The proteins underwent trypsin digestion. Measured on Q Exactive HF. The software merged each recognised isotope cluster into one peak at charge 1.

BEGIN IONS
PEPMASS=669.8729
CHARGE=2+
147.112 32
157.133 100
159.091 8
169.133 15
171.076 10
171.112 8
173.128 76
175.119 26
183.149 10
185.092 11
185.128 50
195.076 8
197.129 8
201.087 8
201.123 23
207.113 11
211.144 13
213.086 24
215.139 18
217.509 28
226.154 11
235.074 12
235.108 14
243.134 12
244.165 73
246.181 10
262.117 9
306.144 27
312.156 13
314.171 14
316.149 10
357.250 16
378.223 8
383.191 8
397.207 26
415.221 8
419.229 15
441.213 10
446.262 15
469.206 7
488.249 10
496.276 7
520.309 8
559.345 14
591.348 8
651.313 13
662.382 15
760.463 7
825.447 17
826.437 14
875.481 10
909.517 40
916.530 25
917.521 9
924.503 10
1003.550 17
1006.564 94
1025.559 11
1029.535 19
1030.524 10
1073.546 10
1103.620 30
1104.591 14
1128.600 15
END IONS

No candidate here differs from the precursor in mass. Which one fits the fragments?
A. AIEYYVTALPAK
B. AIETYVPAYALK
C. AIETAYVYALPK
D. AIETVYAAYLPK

Option D. Count of matched b and y ions: 4 for A, 7 for B, 9 for C and 12 for D.

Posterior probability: 90%
Ions assigned: y1 at 147.112; a2 at 157.133; b2 at 185.128; y2-H2O at 226.154; y2 at 244.165; int. YAA at 306.144; b3 at 314.171; y3 at 357.250; b4-H2O at 397.207; b4 at 415.221; int. AAYL at 419.229; int. YAAY at 469.206; b5-H2O at 496.276; y4 at 520.309; y5 at 591.348; y6 at 662.382; y7 at 825.447; y8 at 924.503; y9 at 1025.559